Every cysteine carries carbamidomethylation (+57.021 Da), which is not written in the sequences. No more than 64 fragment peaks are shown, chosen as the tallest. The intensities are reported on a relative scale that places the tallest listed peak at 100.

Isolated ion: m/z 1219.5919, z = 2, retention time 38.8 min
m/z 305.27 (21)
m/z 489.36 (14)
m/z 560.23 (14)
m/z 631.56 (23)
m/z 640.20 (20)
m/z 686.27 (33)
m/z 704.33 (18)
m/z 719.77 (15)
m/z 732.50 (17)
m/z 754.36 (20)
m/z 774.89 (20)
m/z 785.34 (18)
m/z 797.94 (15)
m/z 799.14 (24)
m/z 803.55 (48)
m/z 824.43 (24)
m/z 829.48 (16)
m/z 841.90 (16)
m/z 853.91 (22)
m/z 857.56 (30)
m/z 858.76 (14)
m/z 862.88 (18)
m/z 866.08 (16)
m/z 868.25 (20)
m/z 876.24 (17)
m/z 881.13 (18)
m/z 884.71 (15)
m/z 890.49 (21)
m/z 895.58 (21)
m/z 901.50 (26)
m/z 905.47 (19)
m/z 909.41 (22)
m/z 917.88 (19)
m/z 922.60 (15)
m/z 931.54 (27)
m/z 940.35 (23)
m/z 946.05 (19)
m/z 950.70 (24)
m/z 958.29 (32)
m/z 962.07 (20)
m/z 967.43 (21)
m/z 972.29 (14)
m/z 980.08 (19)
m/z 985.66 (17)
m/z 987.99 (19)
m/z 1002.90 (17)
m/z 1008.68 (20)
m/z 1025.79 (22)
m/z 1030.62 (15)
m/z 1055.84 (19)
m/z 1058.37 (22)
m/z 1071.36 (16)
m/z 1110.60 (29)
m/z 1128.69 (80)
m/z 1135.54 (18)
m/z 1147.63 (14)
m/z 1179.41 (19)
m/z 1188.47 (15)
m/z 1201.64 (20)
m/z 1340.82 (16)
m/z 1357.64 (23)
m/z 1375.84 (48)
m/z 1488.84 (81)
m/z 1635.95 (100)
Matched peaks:
305.27  y3
489.36  y5
631.56  y7
732.50  y8
803.55  y9
1128.69  y12
1375.84  y14
1488.84  y15
1635.95  y16
868.25  y17(2+)
1147.63  y22(2+)
704.33  b7
884.71  y10-18
686.27  b7-18
922.60  a9
Peptide call: SGIEDDSVFLCSPEVATAAAITGK
Reliability: 0.99
Modified residues: only the fixed ones
Elemental formula: C104H168N26O39S
Precursor error: +0.4 ppm
Intensity explained: 36%
Backbone bonds with an ion: 11 of 23
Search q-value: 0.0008

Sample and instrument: Recorded for this sample: run type: fraction series; organism: Candidatus Nanohaloarchaeum antarcticus with Halorubrum lacusprofundi (enrichment co-culture); material: cells (whole cell protein extract); extract: SDS-PAGE gel slice, in-gel trypsin digest; fraction: gel slice 175-315 kDa. Peptides were generated by digestion with trypsin. The mass spectrometer used for acquisition was Orbitrap Fusion Lumos. Expect fragment mass errors of up to 0.5 m/z.